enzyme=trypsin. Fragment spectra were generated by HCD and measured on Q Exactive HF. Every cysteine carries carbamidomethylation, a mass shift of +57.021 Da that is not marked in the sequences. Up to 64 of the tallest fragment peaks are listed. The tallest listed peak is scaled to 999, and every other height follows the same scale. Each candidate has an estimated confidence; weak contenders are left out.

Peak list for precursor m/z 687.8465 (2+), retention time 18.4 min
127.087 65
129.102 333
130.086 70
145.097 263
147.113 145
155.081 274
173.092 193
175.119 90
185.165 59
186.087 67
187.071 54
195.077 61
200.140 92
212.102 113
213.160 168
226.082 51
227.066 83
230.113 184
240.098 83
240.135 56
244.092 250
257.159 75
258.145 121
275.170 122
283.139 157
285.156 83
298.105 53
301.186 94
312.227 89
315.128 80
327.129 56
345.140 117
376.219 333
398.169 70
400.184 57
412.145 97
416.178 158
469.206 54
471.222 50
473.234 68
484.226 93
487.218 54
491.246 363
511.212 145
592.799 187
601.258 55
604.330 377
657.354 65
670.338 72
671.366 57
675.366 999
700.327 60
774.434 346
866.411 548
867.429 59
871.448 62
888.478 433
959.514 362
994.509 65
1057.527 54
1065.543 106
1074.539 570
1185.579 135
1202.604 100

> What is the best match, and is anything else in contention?
ATQDANVALDTQK
Confidence: 0.99
Runners-up: none

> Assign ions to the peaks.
{"129.10": "y1-H2O", "130.09": "y1-NH3", "145.10": "a2", "147.11": "y1", "155.08": "b2-H2O", "173.09": "b2", "186.09": "internal AN", "187.07": "internal DA", "212.10": "internal TQ-H2O", "230.11": "internal TQ", "244.09": "internal QD", "257.16": "y2-H2O", "258.15": "y2-NH3", "275.17": "y2", "283.14": "b3-H2O", "285.16": "internal ANV", "315.13": "internal QDA", "327.13": "internal TQD-H2O", "345.14": "internal TQD", "376.22": "y3", "398.17": "b4-H2O", "400.18": "internal DANV", "416.18": "b4", "469.21": "b5-H2O", "473.23": "y4-H2O", "487.22": "b5", "491.25": "y4", "592.80": "y11-H2O^2", "601.26": "b6", "604.33": "y5", "657.35": "y6-H2O", "675.37": "y6", "700.33": "b7", "774.43": "y7", "871.45": "y8-NH3", "888.48": "y8", "959.51": "y9", "1074.54": "y10", "1185.58": "y11-NH3", "1202.60": "y11"}